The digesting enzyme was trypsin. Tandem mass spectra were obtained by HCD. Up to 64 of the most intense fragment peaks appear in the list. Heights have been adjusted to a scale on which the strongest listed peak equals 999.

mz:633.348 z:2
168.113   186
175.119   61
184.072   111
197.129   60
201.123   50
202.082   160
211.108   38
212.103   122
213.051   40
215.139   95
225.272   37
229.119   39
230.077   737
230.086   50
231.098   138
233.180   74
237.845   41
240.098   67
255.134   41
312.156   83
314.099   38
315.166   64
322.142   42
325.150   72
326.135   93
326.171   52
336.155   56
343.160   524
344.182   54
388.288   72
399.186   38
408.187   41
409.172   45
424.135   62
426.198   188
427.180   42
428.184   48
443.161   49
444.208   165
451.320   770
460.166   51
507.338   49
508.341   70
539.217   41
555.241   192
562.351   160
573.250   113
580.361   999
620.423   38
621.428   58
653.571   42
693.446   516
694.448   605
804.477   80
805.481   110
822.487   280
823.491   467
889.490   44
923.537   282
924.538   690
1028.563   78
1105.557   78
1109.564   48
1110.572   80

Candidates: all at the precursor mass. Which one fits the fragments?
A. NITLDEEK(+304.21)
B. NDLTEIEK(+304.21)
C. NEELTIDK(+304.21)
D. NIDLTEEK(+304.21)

Candidate B, NDLTEIEK(+304.21). Counting the matched b and y ions gives 2 for A, 9 for B, 1 for C and 4 for D.

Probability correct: 99%
What each peak is: int. LT-H2O = 197.129, int. DL-CO = 201.123, a2 = 202.082, b2-NH3 = 213.051, int. LT = 215.139, int. DL = 229.119, b2 = 230.077, int. TE = 231.098, a3 = 315.166, b3-H2O = 325.150, b3-NH3 = 326.135, int. LTE-H2O = 326.171, b3 = 343.160, int. LTE = 344.182, b4-H2O = 426.198, b4-NH3 = 427.180, b4 = 444.208, y1 = 451.320, b5-H2O = 555.241, y2-H2O = 562.351, b5 = 573.250, y2 = 580.361, y3 = 693.446, y4-H2O = 804.477, y4 = 822.487, y5 = 923.537